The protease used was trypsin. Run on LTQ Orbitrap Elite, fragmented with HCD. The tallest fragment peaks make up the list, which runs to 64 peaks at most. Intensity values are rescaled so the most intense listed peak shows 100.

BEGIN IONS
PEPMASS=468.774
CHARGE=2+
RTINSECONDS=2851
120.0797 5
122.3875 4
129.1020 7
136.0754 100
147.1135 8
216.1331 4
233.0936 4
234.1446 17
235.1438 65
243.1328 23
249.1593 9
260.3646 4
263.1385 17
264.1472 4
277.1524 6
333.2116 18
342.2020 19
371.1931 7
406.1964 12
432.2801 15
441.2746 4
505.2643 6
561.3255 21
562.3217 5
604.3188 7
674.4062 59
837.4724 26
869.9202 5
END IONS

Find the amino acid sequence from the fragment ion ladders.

The neutral mass calculated from the precursor m/z 468.774 and charge 2+ is 935.533 Da.

y ions in order from the C-terminus, measured from water plus a proton (19.018):
y1 147.1135: +128.0957 = K
y2 234.1446: +87.0311 = S
y3 333.2116: +99.0670 = V
y4 432.2801: +99.0685 = V
y5 561.3255: +129.0454 = E
y6 674.4062: +113.0807 = L/I
y7 837.4724: +163.0662 = Y
What is left from the last y ion to MH+: 99.07 = V

b-ion series, N-terminus onward, starting at 1.007 (a proton):
b2 263.1385: +262.1312 = a gap that may be V + Y (this step gives no order)
b4 505.2643: +242.1258 = a gap that may be E + L/I, or K + N (this step gives no order)

Peptide: VYLEVVSK | calculated mass: 935.533 Da. Caveat: nothing in these steps tells L from I.

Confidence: 99%
Marked peaks:
* 136.0754 = imm Y
* 235.1438 = a(2)
* 674.4062 = y(6)
* 837.4724 = y(7)
* 243.1328 = internal-LE
* 561.3255 = y(5)
* 342.2020 = internal-LEV
* 333.2116 = y(3)
* 263.1385 = b(2)
* 234.1446 = y(2)
* 432.2801 = y(4)
* 406.1964 = internal-YLE
* 249.1593 = internal-YL-CO
* 147.1135 = y(1)
* 129.1020 = y(1)-H2O
* 505.2643 = b(4)
* 277.1524 = internal-YL
* 216.1331 = y(2)-H2O